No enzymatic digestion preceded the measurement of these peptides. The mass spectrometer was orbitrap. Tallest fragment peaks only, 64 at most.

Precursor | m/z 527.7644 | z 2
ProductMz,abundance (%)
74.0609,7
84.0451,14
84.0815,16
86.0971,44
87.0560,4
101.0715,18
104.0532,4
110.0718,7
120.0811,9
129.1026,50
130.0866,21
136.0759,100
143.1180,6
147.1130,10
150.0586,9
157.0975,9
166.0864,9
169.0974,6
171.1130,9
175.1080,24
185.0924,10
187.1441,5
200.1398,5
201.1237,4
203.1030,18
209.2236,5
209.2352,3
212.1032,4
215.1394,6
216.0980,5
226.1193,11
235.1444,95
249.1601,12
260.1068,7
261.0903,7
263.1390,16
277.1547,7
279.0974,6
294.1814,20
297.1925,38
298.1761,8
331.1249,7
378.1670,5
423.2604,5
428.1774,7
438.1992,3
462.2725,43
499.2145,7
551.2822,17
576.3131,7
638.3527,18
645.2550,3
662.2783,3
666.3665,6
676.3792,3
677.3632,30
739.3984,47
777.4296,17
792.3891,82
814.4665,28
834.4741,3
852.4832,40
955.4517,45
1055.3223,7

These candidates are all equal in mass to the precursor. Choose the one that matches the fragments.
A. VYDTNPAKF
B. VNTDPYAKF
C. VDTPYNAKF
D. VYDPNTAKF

A, i.e. VYDTNPAKF. Tally of matched b and y ions: 9 for A, 3 for B, 3 for C and 7 for D.

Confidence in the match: 99%
Peak identities: 136.0759 (imm. Y); 235.1444 (a2); 792.3891 (y7); 955.4517 (y8); 462.2725 (y4); 297.1925 (internal PAK); 677.3632 (y6); 294.1814 (y2); 263.1390 (b2); 84.0815 (imm. K-NH3); 120.0811 (imm. F); 166.0864 (y1); 74.0609 (imm. T); 277.1547 (y2-NH3); 331.1249 (internal DTN); 428.1774 (internal DTNP); 576.3131 (y5); 279.0974 (internal YD); 169.0974 (internal PA); 216.0980 (internal TN); 378.1670 (b3); 200.1398 (internal AK); 212.1032 (internal NP); 87.0560 (imm. N)